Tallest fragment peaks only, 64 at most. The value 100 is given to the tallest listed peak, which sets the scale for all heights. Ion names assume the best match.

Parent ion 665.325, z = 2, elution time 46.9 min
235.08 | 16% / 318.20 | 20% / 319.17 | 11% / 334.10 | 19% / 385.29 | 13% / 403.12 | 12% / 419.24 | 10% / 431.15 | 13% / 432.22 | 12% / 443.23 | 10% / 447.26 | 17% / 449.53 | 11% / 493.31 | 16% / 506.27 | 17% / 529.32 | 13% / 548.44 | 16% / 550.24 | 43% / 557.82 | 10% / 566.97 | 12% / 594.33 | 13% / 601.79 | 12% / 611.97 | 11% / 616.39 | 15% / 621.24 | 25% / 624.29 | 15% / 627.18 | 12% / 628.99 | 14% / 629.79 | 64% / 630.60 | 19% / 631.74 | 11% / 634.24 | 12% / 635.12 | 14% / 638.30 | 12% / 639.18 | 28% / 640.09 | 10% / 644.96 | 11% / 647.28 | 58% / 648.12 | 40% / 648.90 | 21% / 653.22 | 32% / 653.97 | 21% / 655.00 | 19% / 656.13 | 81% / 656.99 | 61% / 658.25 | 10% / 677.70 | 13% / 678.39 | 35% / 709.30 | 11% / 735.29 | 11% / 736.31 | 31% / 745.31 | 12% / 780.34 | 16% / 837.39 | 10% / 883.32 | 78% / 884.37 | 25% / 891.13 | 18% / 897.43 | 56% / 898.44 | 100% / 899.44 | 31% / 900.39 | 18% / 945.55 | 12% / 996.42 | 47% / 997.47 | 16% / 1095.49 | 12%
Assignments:
- b2, 235.08
- y3, 319.17
- b3, 334.10
- a4, 419.24
- b4, 447.26
- y5, 493.31
- y11²⁺, 548.44
- y6, 550.24
- b5, 594.33
- y7, 621.24
- precursor-H2O²⁺, 656.13
- b6, 709.30
- y8, 736.31
- b7, 780.34
- b8, 837.39
- y9, 883.32
- y9 isotope, 884.37
- y10, 996.42
- y10 isotope, 997.47
- y11, 1095.49
Peptide: YAVIFDAGSSGSR
Confidence: 0.99
Competing matches: none close
Mods: none
Elemental formula: C58H88N16O20
Monoisotopic mass: 1328.6361 Da
Share of listed intensity explained: 35%

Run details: Digestion was done with trypsin. Fragmentation technique: CID. MS2 resolution: low (0.5 m/z tolerance).